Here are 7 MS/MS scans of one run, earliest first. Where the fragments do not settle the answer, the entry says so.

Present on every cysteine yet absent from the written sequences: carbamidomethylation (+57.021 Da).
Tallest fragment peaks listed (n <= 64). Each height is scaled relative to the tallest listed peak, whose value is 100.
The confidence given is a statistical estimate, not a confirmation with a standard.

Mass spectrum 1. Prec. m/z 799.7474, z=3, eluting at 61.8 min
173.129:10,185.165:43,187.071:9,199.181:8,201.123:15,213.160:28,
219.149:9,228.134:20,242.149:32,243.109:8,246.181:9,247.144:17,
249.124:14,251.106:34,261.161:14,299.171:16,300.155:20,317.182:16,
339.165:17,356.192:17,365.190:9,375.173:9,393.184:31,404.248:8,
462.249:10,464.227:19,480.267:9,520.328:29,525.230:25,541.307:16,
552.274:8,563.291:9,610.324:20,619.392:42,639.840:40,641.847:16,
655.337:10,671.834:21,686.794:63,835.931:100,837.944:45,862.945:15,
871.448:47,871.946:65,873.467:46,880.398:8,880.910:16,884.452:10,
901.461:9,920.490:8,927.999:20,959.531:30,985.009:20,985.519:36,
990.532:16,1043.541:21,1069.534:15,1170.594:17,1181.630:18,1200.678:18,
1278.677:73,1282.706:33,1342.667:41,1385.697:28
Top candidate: ADLQNLAPGTHPPFITFNSEVK picked at isotope +1
Estimated confidence: good
Monoisotopic mass: 2395.2172 Da
Matched intensity: 36%
Marked peaks: 835.931 y15++ | 1278.677 y11+ | 871.946 y16++ iso1 | 871.448 y16++ | 639.840 y11++ | 985.519 y18++ iso1 | 525.230 b5-NH3+ | 927.999 y17++ | 985.009 y18++ | 300.155 b3+ | 1181.630 y10+ | 356.192 LQN internal | 299.171 NLA internal | 862.945 y16-NH3++ | 655.337 b6+ | 462.249 y4+ | 187.071 b2+ | 246.181 y2+

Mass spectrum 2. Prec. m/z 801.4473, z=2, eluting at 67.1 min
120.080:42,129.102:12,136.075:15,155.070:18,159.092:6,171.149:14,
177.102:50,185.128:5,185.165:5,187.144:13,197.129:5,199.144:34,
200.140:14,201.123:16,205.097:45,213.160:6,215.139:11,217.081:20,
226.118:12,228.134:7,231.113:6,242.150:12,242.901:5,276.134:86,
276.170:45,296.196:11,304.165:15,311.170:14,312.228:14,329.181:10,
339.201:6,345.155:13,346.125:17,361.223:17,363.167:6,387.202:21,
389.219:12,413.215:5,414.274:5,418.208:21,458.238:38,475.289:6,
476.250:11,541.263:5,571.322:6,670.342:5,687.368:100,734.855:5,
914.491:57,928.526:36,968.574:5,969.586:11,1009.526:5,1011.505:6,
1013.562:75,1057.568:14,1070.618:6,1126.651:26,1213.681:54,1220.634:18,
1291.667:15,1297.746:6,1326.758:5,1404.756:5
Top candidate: FGALSIVNLPSNLEK
Estimated confidence: firm
Monoisotopic mass: 1600.8825 Da
Matched intensity: 55%
Marked peaks: 687.368 y6+ | 276.134 b3+ | 1013.562 y9+ | 914.491 y8+ | 177.102 a2+ | 205.097 b2+ | 120.080 imm. F | 458.238 b5-H2O+ | 1126.651 y10+ | 361.223 a4+ | 201.123 LS internal | 200.140 NL-CO internal | 389.219 b4+ | 242.150 GAL internal | 129.102 y1-H2O+ | 476.250 b5+ | 329.181 GALS internal | 228.134 NL internal | 571.322 b6-H2O+ | 213.160 IV internal | 1326.758 b13+ | 185.128 AL internal | 541.263 PSNLE internal | 670.342 y6-NH3+ | 185.165 IV-CO internal

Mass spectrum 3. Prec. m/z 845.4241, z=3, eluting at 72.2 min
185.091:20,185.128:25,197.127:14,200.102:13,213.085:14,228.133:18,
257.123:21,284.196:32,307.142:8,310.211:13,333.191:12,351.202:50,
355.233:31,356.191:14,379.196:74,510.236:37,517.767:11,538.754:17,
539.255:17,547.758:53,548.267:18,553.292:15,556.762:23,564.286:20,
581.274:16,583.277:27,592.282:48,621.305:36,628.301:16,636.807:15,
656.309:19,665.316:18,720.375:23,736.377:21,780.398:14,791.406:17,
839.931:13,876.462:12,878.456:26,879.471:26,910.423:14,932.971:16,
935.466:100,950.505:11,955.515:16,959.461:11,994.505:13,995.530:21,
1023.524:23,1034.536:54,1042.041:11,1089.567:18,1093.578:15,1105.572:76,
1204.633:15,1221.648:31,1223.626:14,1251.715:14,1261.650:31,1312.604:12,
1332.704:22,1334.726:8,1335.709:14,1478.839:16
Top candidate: QPGLMAQMATTAAGVAVGSAVGHTLGH picked at isotope +1
Estimated confidence: fair
Competing matches: Q(deam)PGLMAQMATTAAGVAVGSAVGHTLGH (speculative)
Marked peaks, assuming the first: 935.466 y10+ | 1105.572 y12+ | 379.196 b4-NH3+ | 1034.536 y11+ | 510.236 b5-NH3+ | 621.305 y6+ | 1261.650 y14+ | 878.456 y9+ | 720.375 y7+ | 1332.704 y15+ | 564.286 y5+ | 228.133 AGV internal | 791.406 y8+ | 581.274 b6-NH3+ | 553.292 y12++ | 1204.633 y13+ | 910.423 b9-H2O+ | 200.102 AQ internal | 1312.604 b14-NH3+ | 517.767 y11++

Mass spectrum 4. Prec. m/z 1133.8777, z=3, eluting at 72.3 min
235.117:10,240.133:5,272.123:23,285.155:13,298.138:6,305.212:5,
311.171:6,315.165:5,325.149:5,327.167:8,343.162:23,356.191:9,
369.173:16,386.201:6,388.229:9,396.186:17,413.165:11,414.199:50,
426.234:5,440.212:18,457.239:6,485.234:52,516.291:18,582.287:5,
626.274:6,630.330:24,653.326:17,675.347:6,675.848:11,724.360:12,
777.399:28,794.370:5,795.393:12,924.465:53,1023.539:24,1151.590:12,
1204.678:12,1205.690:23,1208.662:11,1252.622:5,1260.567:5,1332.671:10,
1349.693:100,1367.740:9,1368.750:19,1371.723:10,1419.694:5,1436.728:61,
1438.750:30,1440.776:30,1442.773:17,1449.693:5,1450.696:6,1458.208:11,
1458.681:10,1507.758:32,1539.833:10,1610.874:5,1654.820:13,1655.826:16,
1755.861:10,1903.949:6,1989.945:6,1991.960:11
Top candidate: AEAAAAPAAASGPNQMSFTFASPTQVFFNGANVR picked at isotope +1
Estimated confidence: fair
Competing matches: AEAAAAPAAASGPN(deam)QMSFTFASPTQVFFNGANVR (speculative); AEAAAAPAAASGPNQ(deam)MSFTFASPTQVFFNGANVR (speculative)
Marked peaks, assuming the first: 1349.693 y12+ | 1436.728 y13+ | 924.465 y8+ | 485.234 b6+ | 414.199 b5+ | 1507.758 y14+ | 777.399 y7+ | 1023.539 y9+ | 630.330 y6+ | 343.162 b4+ | 272.123 b3+ | 516.291 y5+ | 653.326 b8+ | 396.186 b5-H2O+ | 1655.826 y15+ iso1 | 1654.820 y15+ | 285.155 ANV internal | 724.360 b9+ | 795.393 b10+ | 1151.590 y10+ | 675.848 y12++ iso1 | 1332.671 y12-NH3+ | 1755.861 y16+ | 388.229 y3+ | 327.167 PTQ internal | 675.347 y12++ | 457.239 a6+ | 311.171 AAAP internal | 1989.945 y18+ | 386.201 a5+ | 240.133 AAP internal | 1252.622 y11+ | 315.165 a4+ | 582.287 b7+ | 325.149 b4-H2O+ | 426.234 PTQV internal | 1419.694 y13-NH3+

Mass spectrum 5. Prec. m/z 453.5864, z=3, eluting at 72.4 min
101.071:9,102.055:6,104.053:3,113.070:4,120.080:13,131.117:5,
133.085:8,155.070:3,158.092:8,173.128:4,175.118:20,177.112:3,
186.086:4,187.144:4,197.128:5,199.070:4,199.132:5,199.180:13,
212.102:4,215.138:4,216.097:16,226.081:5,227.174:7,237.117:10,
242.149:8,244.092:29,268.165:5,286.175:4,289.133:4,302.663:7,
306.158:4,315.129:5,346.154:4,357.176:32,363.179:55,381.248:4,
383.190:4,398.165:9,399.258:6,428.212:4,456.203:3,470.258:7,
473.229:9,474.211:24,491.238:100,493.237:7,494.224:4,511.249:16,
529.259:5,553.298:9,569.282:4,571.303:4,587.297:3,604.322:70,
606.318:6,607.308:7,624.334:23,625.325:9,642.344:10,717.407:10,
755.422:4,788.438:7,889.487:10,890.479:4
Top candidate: NEILTAIIQGMR
Estimated confidence: firm
Monoisotopic mass: 1357.7388 Da
Matched intensity: 78%
Marked peaks: 491.238 y4+ | 604.322 y5+ | 363.179 y3+ | 357.176 b3+ | 244.092 b2+ | 474.211 y4-NH3+ | 624.334 b6-H2O+ | 175.118 y1+ | 216.097 a2+ | 199.180 IL-CO internal | 889.487 y8+ | 717.407 y6+ | 642.344 b6+ | 101.071 imm. Q | 473.229 y4-H2O+ | 553.298 b5-H2O+ | 158.092 y1-NH3+ | 242.149 IQ internal | 470.258 b4+ | 788.438 y7+ | 302.663 y5++ | 227.174 IL internal | 102.055 imm. E | 399.258 ILTA internal | 268.165 LTA-H2O internal | 197.128 LT-H2O internal | 226.081 b2-H2O+ | 215.138 LT internal | 755.422 b7+ | 286.175 LTA internal | 186.086 QG internal | 306.158 y2+ | 571.303 b5+ | 187.144 LT-CO internal | 289.133 y2-NH3+ | 346.154 y3-NH3+ | 104.053 imm. M | 587.297 y5-NH3+

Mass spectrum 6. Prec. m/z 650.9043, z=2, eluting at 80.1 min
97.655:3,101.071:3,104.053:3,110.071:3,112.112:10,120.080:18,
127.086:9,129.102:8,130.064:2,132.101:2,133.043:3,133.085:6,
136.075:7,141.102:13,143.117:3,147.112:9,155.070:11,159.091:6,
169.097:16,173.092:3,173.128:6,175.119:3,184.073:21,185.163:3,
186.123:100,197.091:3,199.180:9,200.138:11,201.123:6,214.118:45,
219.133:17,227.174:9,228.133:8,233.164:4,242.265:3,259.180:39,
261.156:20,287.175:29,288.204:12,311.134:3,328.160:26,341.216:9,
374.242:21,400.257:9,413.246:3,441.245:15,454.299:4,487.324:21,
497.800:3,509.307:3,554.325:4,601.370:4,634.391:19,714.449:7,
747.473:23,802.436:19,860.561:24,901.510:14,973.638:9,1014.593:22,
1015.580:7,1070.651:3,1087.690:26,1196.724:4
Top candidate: NVNLLIFLLNK
Estimated confidence: firm
Monoisotopic mass: 1299.7915 Da
Matched intensity: 57%
Marked peaks: 186.123 a2+ | 214.118 b2+ | 328.160 b3+ | 1087.690 y9+ | 860.561 y7+ | 747.473 y6+ | 487.324 y4+ | 374.242 y3+ | 261.156 y2+ | 634.391 y5+ | 120.080 imm. F | 441.245 b4+ | 200.138 NL-CO internal | 973.638 y8+ | 227.174 LL internal | 147.112 y1+ | 341.216 NLL internal | 199.180 LL-CO internal | 228.133 NL internal | 129.102 y1-H2O+ | 554.325 b5+ | 454.299 NLLI internal | 311.134 b3-NH3+ | 1070.651 y9-NH3+ | 197.091 b2-NH3+

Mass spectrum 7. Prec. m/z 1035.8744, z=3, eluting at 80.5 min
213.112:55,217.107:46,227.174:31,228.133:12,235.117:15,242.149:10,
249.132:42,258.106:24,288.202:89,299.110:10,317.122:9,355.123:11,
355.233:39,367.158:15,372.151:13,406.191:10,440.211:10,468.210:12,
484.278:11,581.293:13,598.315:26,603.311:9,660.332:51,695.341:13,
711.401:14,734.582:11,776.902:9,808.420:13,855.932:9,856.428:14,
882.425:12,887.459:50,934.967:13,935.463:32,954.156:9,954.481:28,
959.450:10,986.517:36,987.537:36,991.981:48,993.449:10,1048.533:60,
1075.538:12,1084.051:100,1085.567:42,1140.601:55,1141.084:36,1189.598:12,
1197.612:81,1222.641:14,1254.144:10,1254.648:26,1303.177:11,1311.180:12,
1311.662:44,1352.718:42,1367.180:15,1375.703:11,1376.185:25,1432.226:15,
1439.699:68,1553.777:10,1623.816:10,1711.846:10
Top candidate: IIQENLNLALNSASAIGCHVVNIGAEDLR picked at isotope +1
Estimated confidence: tentative
Competing matches: IIQENLN(deam)LALNSASAIGCHVVNIGAEDLR (speculative)
Marked peaks, assuming the first: 1084.051 y21++ | 288.202 y2+ | 1197.612 y23++ | 1439.699 y13+ | 1048.533 y20++ | 1140.601 y22++ | 660.332 y6+ | 887.459 y8+ | 991.981 y19++ | 355.233 b3+ | 986.517 y9+ | 935.463 y18++ iso1 | 227.174 b2+ | 598.315 b5+ | 1254.648 y24++ iso1 | 258.106 QE internal | 1367.180 y26-NH3++ | 711.401 b6+ | 1222.641 y11+ | 856.428 y16++ iso1 | 934.967 y18++ | 808.420 b7-NH3+ | 372.151 QEN internal | 581.293 b5-NH3+ | 1075.538 y21-NH3++ | 1311.180 y25++ | 228.133 NL internal | 1375.703 y26++ | 484.278 b4+ | 1623.816 y15+ | 242.149 IQ internal | 1254.144 y24++ | 603.311 y5+ | 855.932 y16++ | 776.902 y14++

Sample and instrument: Material from Homo sapiens was analysed. Recorded for this sample: strain: HCA2-hTert; material: primary fibroblasts; genotype: ATG5 knockout; treatment: heavy SILAC labeling (13C6 Arg, 13C6 Lys); time: 4 days of labeling; medium: SILAC MEM with 15% dialyzed FBS; setting: confluent quiescent culture; fraction: 8. The fragments were produced by HCD.